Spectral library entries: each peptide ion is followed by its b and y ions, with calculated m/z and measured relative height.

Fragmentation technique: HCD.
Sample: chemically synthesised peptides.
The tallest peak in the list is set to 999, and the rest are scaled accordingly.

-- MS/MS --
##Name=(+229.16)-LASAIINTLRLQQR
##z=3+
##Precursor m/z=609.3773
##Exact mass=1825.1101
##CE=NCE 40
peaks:
pk 1254.764 10 "y10"
pk 1141.680 20 "y9"
pk 1028.596 30 "y8"
pk 914.553 20 "y7"
pk 912.572 50 "b7"
pk 826.506 110 "b13^2"
pk 813.505 50 "y6"
pk 798.529 130 "b6"
pk 762.477 70 "b12^2"
pk 742.439 240 "y13^2"
pk 706.920 90 "y12^2"
pk 700.421 10 "y5"
pk 698.448 30 "b11^2"
pk 685.445 679 "b5"
pk 663.404 40 "y11^2"
pk 641.906 70 "b10^2"
pk 627.886 40 "y10^2"
pk 572.361 999 "b4"
pk 544.320 150 "y4"
pk 514.802 30 "y8^2"
pk 501.323 310 "b3"
pk 457.780 30 "y7^2"
pk 431.236 90 "y3"
pk 414.291 120 "b2"
pk 407.256 50 "y6^2"
pk 350.714 20 "y5^2"
pk 343.254 190 "b1"
pk 303.178 70 "y2"
pk 175.119 450 "y1"

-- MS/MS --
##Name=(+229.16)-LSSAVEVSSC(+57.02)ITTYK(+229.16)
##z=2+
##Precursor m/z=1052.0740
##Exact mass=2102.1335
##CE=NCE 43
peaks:
pk 1249.630 30 "b10"
pk 1188.613 70 "y8"
pk 1002.567 70 "b8"
pk 915.535 210 "b7"
pk 854.518 40 "y5"
pk 816.466 879 "b6"
pk 741.434 210 "y4"
pk 687.424 599 "b5"
pk 640.387 240 "y3"
pk 588.355 999 "b4"
pk 539.339 350 "y2"
pk 517.318 679 "b3"
pk 430.286 490 "b2"
pk 376.276 769 "y1"
pk 343.254 639 "b1"

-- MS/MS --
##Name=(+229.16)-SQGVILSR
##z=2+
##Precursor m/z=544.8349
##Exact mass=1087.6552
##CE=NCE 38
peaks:
pk 914.551 200 "b7"
pk 827.519 266 "b6"
pk 772.468 133 "y7"
pk 714.435 799 "b5"
pk 644.409 133 "y6"
pk 601.351 999 "b4"
pk 502.282 333 "b3"
pk 445.261 133 "b2"
pk 375.235 67 "y3"
pk 317.202 200 "b1"
pk 262.151 133 "y2"
pk 175.119 799 "y1"